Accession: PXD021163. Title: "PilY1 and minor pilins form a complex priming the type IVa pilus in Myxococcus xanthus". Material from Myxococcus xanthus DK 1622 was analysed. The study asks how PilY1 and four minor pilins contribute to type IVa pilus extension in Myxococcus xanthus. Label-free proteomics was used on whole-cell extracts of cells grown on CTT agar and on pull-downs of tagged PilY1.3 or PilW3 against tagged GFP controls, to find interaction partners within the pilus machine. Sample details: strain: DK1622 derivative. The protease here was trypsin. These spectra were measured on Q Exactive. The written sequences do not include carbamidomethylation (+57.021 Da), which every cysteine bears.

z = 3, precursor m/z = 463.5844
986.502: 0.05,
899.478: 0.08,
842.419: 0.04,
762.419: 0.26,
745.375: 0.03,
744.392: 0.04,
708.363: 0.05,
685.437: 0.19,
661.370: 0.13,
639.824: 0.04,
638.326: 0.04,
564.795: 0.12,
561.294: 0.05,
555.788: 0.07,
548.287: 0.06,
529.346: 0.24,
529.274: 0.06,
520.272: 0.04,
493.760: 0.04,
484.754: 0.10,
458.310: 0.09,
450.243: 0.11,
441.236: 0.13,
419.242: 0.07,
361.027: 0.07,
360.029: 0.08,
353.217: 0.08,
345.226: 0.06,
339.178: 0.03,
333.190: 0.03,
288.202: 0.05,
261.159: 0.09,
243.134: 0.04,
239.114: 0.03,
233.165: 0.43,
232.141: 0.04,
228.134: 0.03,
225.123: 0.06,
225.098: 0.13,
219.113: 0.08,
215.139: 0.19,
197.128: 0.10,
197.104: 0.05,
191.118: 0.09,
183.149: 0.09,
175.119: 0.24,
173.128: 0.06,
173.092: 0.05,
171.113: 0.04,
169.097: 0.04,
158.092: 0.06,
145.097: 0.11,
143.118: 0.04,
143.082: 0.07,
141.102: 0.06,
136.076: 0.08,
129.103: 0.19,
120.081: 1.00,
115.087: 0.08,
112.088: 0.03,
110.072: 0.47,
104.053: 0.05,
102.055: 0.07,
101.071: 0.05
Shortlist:
  LFAASHTLEMLR, 0.99
PTMs: none
Formula: C62H101N17O17S
Monoisotopic mass: 1387.7282 Da
Cleavages seen: 11 of 11
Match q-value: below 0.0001
Species: Myxococcus xanthus
Neutral mass: 1387.731 Da
Residues the ladder does not order: none
Assigned peaks: 120.081 is imm F; 110.072 is imm H; 233.165 is a2; 762.419 is y6; 175.119 is y1; 215.139 is internal TL; 661.370 is y5; 441.236 is y7-H2O^2; 225.098 is internal SH; 564.795 is y10^2; 450.243 is y7^2; 197.128 is internal TL-H2O; 484.754 is y8-H2O^2; 191.118 is internal FA-CO; 261.159 is b2; 899.478 is y7; 219.113 is internal FA; 115.087 is internal AA-CO; 555.788 is y10-H2O^2; 419.242 is y3; 143.082 is internal AA; 102.055 is imm E; 548.287 is y4; 529.274 is y9^2; 158.092 is y1-NH3; 288.202 is y2; 986.502 is y8; 104.053 is imm M; 197.104 is internal SH-CO; 638.326 is y11^2; 493.760 is y8^2; 520.272 is y9-H2O^2; 239.114 is internal HT; 112.088 is imm R-NH3
Another precursor seems to contribute: ELGVALLGR/2 at m/z 464.28, with 232.141 is y2; 243.134 is b2; 345.226 is y3; 458.310 is y4; 529.346 is y5; 685.437 is y7